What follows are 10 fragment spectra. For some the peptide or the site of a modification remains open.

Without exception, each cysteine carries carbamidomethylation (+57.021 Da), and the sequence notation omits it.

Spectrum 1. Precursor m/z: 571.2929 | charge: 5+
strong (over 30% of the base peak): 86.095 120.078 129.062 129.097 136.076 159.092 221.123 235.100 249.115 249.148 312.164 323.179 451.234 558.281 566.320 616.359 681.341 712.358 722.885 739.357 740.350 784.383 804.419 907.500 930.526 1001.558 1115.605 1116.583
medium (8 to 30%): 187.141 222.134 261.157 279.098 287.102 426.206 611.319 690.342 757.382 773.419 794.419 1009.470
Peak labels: y(2) at 261.16, y(7) at 930.53, y(8) at 1001.56, y(9) at 1115.61, y(12)^2+ at 722.89, y(13)^2+ at 804.42, imm. L/I at 86.10, imm. Y at 136.08, imm. W at 159.09
Proposed peptide: TFGKQQWQQLYDTLNAWKQNLNK, highly likely, 90%
Protein's organism: Homo sapiens

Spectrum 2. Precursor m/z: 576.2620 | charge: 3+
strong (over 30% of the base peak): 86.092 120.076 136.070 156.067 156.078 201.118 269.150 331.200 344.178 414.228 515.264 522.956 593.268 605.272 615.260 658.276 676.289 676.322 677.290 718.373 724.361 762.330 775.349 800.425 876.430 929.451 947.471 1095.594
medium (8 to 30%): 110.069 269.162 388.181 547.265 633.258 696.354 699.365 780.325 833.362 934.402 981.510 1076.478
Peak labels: y(1) at 156.08, y(2) at 269.16, y(5) at 676.29, y(6) at 775.35, y(6)^2+ at 388.18, b(7) at 633.26, b(8) at 780.33, y(5)-H2O at 658.28, y(8)-H2O at 929.45, y(9)-H2O at 1076.48, b(7)-H2O at 615.26, b(8)-H2O at 762.33, b(9)-H2O at 833.36, b(10)-H2O at 934.40, imm. H at 110.07
Proposed peptide: SGIGSCAFATVEDYLH, highly likely, 90%
Protein's organism: Homo sapiens

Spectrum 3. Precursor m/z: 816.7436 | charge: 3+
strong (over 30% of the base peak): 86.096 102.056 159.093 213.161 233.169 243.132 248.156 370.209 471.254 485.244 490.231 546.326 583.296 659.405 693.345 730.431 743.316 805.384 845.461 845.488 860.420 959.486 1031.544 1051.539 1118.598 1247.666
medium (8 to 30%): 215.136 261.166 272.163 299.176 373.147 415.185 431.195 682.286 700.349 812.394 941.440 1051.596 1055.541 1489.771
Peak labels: y(2) at 248.16, y(5) at 546.33, y(6) at 659.41, y(7) at 730.43, y(8) at 845.46, y(9) at 1031.54, y(10) at 1118.60, y(13) at 1489.77, b(4) at 490.23, b(8) at 860.42, b(9) at 959.49, b(10)-NH3 at 1055.54, a(2) at 233.17, internal VL at 213.16, internal ALNA at 370.21, imm. L/I at 86.10, imm. E at 102.06, imm. W at 159.09
Proposed peptide: LFNDSSPVVLEESWDALNAITK, highly likely, 90%
Protein's organism: Homo sapiens

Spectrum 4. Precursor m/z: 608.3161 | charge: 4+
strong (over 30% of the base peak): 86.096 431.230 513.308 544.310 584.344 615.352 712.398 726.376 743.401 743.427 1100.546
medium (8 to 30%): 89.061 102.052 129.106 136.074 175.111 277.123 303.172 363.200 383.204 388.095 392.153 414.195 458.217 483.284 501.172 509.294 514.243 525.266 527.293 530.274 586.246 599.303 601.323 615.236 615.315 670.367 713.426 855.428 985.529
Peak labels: y(2) at 303.17, y(3) at 431.23, y(4) at 544.31, y(5) at 615.35, y(6) at 743.43, y(8) at 985.53, y(9) at 1100.55, y(10)^2+ at 615.32, b(5) at 513.31, b(6) at 584.34, b(7) at 712.40, b(12)^2+ at 601.32, y(4)-NH3 at 527.29, y(6)-NH3 at 726.38, y(7)-NH3 at 855.43, b(10)-H2O^2+ at 483.28, imm. L/I at 86.10
Proposed peptide: KAEALAQISAAFEDLEQALQQR, highly likely, 90%
Protein's organism: Homo sapiens

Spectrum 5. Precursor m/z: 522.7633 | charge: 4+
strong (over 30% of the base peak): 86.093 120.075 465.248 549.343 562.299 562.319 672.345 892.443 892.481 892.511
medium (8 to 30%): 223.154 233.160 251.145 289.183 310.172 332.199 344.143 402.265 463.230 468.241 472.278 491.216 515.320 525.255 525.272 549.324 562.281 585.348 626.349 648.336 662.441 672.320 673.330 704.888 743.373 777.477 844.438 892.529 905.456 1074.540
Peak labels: y(2) at 310.17, y(4) at 468.24, y(5) at 525.27, y(6) at 672.35, y(7) at 743.37, b(6) at 626.35
Proposed peptide: IVGLDQVTGMTETAFGSAYK, highly likely, 90%
Protein's organism: Homo sapiens

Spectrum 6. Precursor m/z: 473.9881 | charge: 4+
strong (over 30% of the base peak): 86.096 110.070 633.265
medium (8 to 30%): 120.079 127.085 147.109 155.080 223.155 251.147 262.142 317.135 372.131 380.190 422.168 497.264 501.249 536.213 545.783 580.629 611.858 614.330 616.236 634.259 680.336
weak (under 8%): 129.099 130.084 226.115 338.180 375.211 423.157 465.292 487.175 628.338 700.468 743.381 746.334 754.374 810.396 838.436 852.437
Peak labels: y(2) at 262.14, y(3) at 422.17, y(4) at 536.21, y(5) at 633.27, y(5)^2+ at 317.14, y(11)^2+ at 680.34, b(2) at 155.08, y(1)-NH3 at 130.08, y(5)-NH3 at 616.24, a(2) at 127.09, internal HL-CO at 223.16, internal HL at 251.15, internal SLH at 338.18, internal PNC at 372.13, internal LEH at 380.19, imm. L/I at 86.10, imm. H at 110.07
Proposed peptide: GPLEHLYSLHIPNCDK, highly likely, 90%
Protein's organism: Homo sapiens

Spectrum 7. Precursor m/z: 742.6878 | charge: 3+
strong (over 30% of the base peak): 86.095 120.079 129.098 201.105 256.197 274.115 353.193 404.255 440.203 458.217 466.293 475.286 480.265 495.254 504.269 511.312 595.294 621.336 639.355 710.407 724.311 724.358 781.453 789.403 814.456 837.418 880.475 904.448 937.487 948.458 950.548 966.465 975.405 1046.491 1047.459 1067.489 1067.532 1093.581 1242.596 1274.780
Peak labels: y(4) at 480.27, y(5) at 595.29, y(7) at 837.42, y(8) at 966.47, y(9) at 1067.49, b(4) at 353.19, b(10) at 975.41, y(8)-H2O at 948.46, b(13)-H2O at 1242.60, imm. L/I at 86.10, imm. F at 120.08
Proposed peptide: SPAPSSDFADAITELEDAFSR, highly likely, 90%
Protein's organism: Homo sapiens

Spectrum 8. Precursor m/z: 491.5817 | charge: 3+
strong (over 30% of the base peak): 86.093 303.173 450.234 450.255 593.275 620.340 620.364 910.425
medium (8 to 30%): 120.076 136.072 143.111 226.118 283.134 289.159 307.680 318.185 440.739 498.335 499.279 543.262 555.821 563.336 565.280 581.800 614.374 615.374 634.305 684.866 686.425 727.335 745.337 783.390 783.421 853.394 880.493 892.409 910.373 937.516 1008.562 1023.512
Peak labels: y(3) at 303.17, y(4) at 450.26, y(5) at 563.34, y(6) at 620.34, y(7) at 783.42, y(8)^2+ at 440.74, y(12)^2+ at 581.80, b(6) at 593.28, b(8) at 853.39, b(9) at 910.43, b(10) at 1023.51, b(9)-H2O at 892.41, a(6) at 565.28, internal GPA at 226.12, internal GIF at 318.19, internal PAGPYG at 543.26
Proposed peptide: FYGPAGPYGIFAGR, almost certain, 99%
Protein's organism: Homo sapiens

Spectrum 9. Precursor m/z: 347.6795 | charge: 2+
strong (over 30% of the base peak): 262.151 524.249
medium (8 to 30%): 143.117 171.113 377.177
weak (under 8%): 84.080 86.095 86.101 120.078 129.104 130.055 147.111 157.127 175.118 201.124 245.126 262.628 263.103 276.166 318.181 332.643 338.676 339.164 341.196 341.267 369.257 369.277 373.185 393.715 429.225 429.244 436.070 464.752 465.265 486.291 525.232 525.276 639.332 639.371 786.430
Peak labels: y(1) at 147.11, y(3) at 318.18, b(4) at 377.18, precursor-H2O^2+ at 338.68, precursor-NH3^2+ at 339.16, imm. K-NH3 at 84.08
Proposed peptide: AFSANGK, more likely than not, 65%

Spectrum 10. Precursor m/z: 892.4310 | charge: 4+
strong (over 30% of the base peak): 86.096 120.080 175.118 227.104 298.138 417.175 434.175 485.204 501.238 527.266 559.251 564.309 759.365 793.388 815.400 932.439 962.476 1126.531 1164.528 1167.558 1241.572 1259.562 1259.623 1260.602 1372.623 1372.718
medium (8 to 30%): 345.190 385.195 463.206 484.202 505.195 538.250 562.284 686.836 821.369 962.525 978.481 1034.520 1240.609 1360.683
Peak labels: y(1) at 175.12, y(4) at 501.24, y(7) at 815.40, y(8) at 962.48, y(11) at 1259.62, y(12)^2+ at 686.84, b(9) at 978.48, y(11)-H2O at 1241.57, internal PEA at 298.14, imm. L/I at 86.10, imm. F at 120.08
Proposed peptide: ALQNSEHPTLQASACDALSSILPEAFSNLPNDR, about even, 60%

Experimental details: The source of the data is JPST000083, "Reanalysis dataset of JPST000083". The sample is from Homo sapiens. Proteins were digested with trypsin. Instrument: TripleTOF 5600.